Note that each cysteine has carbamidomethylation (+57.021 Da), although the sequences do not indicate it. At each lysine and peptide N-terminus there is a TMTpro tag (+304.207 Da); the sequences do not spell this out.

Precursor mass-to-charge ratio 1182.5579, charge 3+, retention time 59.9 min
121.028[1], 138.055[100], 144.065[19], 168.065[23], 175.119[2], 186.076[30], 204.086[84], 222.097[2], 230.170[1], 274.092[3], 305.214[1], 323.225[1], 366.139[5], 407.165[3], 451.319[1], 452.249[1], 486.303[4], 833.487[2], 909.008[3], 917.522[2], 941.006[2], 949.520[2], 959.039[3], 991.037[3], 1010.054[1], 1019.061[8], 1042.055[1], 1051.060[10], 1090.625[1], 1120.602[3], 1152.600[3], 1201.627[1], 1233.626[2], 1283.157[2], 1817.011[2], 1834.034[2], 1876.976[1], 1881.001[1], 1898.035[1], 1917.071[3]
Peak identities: 175.119: y1 +R; 486.303: y4 +PTL; 833.487: y7 +SFL; 1090.625: y10 +GSL; 452.249: b1 +M[+15.9949]; 138.055: HexNAc fragment; 144.065: HexNAc fragment; 168.065: HexNAc-2H2O; 186.076: HexNAc-H2O; 204.086: HexNAc; 366.139: HexHexNAc; 949.520: Y0++; 1051.060: Y1++; 1233.626: Y3++; 1898.035: Y0; 305.214: cleaved tag
Assignment: M[+15.9949]IENGSLSFLPTLR plus an N-glycan near 1648 Da; its composition is open
Posterior probability: 90%
Lower-ranked matches: none found
Neutral mass: 3544.652 Da

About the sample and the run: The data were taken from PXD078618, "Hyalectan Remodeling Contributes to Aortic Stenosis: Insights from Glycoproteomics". Material from Homo sapiens was analysed. Sample conditions: material: aortic valve leaflet; extract: guanidine HCl extract, glycopeptide enriched (HILIC-Z); multiplexed groups: control valve, noncalcified and calcified regions of diseased valve, pooled reference. The digestion used trypsin. Fragment spectra were generated by HCD and measured on Orbitrap Ascend.